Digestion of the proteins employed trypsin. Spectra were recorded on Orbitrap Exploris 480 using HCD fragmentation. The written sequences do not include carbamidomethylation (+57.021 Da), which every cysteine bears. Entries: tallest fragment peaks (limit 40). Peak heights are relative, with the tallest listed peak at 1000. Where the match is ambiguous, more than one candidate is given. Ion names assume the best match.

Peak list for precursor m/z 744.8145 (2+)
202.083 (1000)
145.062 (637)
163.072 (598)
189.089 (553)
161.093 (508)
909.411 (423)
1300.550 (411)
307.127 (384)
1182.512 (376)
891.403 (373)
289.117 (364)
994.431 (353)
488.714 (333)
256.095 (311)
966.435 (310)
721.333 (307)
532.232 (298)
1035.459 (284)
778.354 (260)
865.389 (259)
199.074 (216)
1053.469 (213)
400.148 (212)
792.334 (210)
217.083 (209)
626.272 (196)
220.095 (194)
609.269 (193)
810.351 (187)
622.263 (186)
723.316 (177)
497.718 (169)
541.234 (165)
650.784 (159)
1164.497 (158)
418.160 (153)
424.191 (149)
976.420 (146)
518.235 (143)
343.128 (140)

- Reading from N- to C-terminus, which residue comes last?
  Serine, S.

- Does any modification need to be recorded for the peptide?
  No modifications to list.

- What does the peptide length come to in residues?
  Number of residues: 17.

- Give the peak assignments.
  163.072 is y2 +GS; 220.095 is y3 +G; 307.127 is y4 +S; 1300.550 is y15; 650.784 is y15(2+); 189.089 is b2 +TS; 609.269 is b6; 723.316 is b8 +GG; 810.351 is b9 +S; 909.411 is b10 +V; 966.435 is b11 +G; 1053.469 is b12 +S; 1182.512 is b13 +E; 145.062 is y2-H2O; 202.083 is y3-H2O; 289.117 is y4-H2O; 418.160 is y5-H2O; 792.334 is b9-H2O; 891.403 is b10-H2O; 1035.459 is b12-H2O; 518.235 is b12-H2O(2+); 1164.497 is b13-H2O; 626.272 is b14-H2O(2+); 161.093 is a2; 199.074 is internal SE-H2O; 217.083 is internal SE

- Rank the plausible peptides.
  TSPADHGGSVGSESGGS
How sure: confident, 99%

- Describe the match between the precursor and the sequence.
  With a calculated m/z of 744.8135, the error comes to +1.3 ppm.

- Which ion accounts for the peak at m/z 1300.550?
  The peak at m/z 1300.550 is y15: the last 15 residues (PADHGGSVGSESGGS), charge 1+.

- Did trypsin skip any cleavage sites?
  Missed cleavages: none.